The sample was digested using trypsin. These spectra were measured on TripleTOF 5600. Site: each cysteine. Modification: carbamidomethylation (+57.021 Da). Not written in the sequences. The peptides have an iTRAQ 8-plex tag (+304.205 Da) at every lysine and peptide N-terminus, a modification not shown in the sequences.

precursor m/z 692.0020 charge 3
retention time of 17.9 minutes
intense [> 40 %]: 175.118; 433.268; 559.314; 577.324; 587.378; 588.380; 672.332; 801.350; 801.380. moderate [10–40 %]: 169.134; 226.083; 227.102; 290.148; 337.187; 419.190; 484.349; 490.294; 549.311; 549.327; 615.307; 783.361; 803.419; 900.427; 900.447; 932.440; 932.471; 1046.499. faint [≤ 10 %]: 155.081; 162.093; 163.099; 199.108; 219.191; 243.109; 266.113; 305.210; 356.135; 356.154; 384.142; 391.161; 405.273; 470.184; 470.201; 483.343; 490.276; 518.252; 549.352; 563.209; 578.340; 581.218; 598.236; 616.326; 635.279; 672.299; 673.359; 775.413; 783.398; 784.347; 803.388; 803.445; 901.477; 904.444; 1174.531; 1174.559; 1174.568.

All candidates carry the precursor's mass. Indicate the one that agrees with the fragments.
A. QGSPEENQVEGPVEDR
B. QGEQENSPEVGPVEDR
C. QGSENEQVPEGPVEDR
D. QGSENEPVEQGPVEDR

The answer is A. How many b and y ions does each candidate match? 15 for A, 10 for B, 10 for C and 10 for D.

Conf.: very high, 99%
Fragment annotation: internal GP 155.081; y1 175.118; internal PE-CO 199.108; internal PE 227.102; internal NQ 243.109; y2 290.148; a1 405.273; y3 419.190; b1 433.268; b2 490.294; y4 518.252; a3 549.327; b3-H2O 559.314; b3 577.324; y5 615.307; y6 672.332; y7-H2O 783.361; y7-NH3 784.347; y7 801.380; b5 803.419; y8 900.447; b6 932.471; b7 1046.499; b8 1174.568